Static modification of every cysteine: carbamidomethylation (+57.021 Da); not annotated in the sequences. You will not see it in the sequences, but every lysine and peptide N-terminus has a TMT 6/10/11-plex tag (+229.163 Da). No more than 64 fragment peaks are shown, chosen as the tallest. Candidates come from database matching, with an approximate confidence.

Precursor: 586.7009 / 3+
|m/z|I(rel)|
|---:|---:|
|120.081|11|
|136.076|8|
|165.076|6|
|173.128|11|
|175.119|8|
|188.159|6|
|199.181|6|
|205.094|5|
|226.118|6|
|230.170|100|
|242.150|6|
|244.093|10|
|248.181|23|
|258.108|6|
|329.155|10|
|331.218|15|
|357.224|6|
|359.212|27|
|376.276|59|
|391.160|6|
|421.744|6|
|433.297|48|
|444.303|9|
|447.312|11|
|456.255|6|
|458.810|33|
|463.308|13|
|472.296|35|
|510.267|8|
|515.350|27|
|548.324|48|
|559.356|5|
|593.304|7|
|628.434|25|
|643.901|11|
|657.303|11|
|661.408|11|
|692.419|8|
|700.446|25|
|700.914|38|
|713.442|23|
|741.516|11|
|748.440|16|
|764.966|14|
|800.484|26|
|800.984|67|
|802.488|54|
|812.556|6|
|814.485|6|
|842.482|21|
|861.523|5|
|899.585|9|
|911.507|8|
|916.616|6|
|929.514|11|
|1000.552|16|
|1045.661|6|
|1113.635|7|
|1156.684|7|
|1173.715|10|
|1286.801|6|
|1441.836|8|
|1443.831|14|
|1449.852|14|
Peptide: ELLQESALIRK
Confidence: 0.99
Not ruled out: n/a
Formula: C73[13C]8H142N18[15N]2O22
Calculated monoisotopic mass: 1757.0817 Da
Mass error: -0.5 ppm
Matched intensity: 48%
Backbone bonds with an ion: 9 of 10
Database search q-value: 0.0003
Taxon: Homo sapiens
Interpreted peaks:
376.276,y1+
916.616,y6+
458.810,y6++
1045.661,y7+
1173.715,y8+
1286.801,y9+
643.901,y9++
700.446,y10++
359.212,b1+
472.296,b2+
713.442,b4+
842.482,b5+
929.514,b6+
1000.552,b7+
1113.635,b8+
515.350,y2-NH3+
628.434,y3-NH3+
741.516,y4-NH3+
812.556,y5-NH3+
899.585,y6-NH3+
1156.684,y8-NH3+
911.507,b6-H2O+
331.218,a1+
444.303,a2+
814.485,a5+
230.170,intact tag

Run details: Organism(s): Homo sapiens. Sample conditions: material: lung tissue; clinical group: never-smoker lung adenocarcinoma without EGFR or ALK alteration; extract: tryptic peptides, high-pH reversed-phase fraction, global proteome; fraction: 11. Proteolytic enzyme: trypsin. Run on Q Exactive, fragmented with HCD.